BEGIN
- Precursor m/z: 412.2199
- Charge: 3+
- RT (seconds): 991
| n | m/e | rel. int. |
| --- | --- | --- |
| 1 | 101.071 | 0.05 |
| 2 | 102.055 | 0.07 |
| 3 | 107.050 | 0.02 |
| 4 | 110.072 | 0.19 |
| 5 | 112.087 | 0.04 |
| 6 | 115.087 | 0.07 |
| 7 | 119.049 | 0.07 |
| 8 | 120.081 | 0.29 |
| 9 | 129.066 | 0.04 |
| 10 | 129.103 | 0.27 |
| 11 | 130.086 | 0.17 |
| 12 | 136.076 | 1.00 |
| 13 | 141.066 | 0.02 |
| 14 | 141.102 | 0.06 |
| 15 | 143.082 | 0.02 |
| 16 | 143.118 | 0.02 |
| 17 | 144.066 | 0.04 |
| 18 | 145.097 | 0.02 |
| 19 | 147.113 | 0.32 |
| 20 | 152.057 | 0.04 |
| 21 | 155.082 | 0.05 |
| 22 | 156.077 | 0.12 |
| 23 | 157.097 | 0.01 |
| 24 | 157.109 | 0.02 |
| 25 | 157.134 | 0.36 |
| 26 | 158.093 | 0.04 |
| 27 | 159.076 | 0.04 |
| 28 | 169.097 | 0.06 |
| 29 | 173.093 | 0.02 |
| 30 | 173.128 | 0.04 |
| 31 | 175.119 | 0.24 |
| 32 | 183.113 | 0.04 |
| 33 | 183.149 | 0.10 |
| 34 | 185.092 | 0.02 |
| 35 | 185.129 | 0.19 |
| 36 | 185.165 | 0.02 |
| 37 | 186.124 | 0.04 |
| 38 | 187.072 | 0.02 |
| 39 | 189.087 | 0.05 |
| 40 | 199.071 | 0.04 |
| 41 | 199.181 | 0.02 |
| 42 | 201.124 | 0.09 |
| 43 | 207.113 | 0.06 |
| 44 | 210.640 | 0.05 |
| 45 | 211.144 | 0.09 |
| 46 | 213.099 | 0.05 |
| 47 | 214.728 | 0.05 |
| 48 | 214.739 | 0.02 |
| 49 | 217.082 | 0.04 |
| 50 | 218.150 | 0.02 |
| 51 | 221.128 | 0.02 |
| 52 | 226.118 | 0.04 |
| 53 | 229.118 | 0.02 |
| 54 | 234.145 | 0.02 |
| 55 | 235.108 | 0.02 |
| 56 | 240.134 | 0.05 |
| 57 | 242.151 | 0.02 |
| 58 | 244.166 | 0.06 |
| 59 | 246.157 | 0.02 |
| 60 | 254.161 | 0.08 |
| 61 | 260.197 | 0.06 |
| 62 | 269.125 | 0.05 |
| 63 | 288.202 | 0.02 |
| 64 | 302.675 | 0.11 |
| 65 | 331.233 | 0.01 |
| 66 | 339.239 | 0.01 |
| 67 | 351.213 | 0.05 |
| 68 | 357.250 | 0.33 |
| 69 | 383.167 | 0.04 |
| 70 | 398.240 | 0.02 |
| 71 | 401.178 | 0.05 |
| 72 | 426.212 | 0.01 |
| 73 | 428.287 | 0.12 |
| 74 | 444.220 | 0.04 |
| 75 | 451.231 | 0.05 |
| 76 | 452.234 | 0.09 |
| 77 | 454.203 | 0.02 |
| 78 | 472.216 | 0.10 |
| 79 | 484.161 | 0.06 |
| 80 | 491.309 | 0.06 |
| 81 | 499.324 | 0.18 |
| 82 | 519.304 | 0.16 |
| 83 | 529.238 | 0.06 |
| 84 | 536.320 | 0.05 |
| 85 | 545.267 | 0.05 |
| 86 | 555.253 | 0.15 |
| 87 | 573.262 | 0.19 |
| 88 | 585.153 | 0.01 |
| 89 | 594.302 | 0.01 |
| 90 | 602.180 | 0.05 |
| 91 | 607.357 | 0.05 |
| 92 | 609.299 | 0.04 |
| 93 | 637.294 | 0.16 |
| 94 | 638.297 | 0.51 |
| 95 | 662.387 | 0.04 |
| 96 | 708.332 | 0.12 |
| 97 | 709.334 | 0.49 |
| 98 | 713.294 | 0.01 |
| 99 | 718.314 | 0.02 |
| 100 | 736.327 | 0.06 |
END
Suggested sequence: ERDATYAAPLK (prob. 99%)
Formula: C54H87N15O18; Monoisotopic mass: 1233.6354 Da; Intensity explained: 40%; Backbone bonds with an ion: 8 of 10; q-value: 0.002; Measured neutral mass: 1233.638 Da; Order taken from the database: E1-D3
Peak identities:
147.113  y1
260.197  y2
357.250  y3
428.287  y4
499.324  y5
662.387  y6
401.178  b3
472.216  b4
573.262  b5
736.327  b6
129.103  y1-H2O
130.086  y1-NH3
339.239  y3-H2O
269.125  b2-NH3
383.167  b3-H2O
454.203  b4-H2O
555.253  b5-H2O
718.314  b6-H2O
102.055  a1
444.220  a4
545.267  a5
708.332  a6
240.134  internal AAP
112.087  R-NH3 immonium
136.076  Y immonium

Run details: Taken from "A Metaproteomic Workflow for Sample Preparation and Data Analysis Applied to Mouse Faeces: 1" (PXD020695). The sample: organism: mouse gut metagenome; material: faeces. The digesting enzyme was trypsin. Peptides were fragmented with HCD and the spectra were recorded on Q Exactive HF.